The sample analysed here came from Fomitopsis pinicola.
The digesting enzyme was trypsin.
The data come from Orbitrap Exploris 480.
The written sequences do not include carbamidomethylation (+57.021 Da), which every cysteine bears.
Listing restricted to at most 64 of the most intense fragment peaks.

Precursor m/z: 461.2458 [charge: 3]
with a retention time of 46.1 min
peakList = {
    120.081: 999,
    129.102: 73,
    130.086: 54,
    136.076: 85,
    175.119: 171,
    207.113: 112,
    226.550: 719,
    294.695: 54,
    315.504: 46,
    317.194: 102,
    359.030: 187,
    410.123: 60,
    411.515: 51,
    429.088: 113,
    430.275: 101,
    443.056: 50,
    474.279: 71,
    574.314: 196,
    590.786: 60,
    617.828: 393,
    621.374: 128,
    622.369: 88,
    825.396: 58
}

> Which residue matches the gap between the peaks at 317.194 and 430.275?
Observed difference: 113.081. Matching residue: leucine or isoleucine (L/I). Residue mass: 113.084.

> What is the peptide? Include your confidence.
FSAERDFVIAAR - 0.99

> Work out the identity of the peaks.
120.08,imm(F)
175.12,y1
207.11,a2
317.19,y3
430.28,y4
474.28,y8++
574.31,y10++
617.83,y11++

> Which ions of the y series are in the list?
y1, y3, y4, y8, y10 and y11.